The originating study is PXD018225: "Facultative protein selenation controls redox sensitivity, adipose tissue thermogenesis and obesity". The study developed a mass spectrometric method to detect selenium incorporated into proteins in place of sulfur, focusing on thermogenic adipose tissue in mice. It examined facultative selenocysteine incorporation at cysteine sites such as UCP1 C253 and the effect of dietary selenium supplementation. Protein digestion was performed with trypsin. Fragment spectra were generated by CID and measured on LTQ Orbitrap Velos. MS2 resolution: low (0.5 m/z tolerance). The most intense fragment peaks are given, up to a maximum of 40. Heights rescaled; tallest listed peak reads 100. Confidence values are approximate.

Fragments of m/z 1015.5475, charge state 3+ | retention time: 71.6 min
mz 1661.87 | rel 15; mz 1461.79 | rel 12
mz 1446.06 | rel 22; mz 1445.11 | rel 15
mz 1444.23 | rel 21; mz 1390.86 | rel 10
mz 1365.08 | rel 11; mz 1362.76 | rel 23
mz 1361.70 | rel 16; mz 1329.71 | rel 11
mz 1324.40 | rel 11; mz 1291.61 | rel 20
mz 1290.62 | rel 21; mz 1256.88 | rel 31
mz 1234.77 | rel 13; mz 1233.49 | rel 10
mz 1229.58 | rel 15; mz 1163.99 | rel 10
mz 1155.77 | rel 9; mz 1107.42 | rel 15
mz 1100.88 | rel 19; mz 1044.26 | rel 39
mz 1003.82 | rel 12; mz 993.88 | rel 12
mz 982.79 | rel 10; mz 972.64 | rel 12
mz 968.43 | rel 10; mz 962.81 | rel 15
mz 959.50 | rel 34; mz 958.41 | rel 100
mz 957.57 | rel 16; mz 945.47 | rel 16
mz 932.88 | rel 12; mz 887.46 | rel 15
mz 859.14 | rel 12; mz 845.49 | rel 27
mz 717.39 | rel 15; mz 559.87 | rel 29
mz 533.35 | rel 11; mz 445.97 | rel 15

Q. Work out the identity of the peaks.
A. 533.35 [y5] | 445.97 [y6++] | 559.87 [y8++] | 1233.49 [y9] | 1290.62 [y10] | 1361.70 [y11] | 887.46 [y15++] | 1044.26 [y18++] | 1100.88 [y19++] | 1229.58 [y21++] | 1365.08 [y24++] | 717.39 [b5] | 845.49 [b6] | 958.41 [b7] | 1256.88 [b20++] | 1155.77 [y20-H2O++] | 959.50 [b7 M+1] | 1291.61 [y10 M+1]

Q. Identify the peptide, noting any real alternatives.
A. [TMT6plex]-SAAEEQLPSELSLVAGDVEK[TMT6plex]PSSSR (0.99)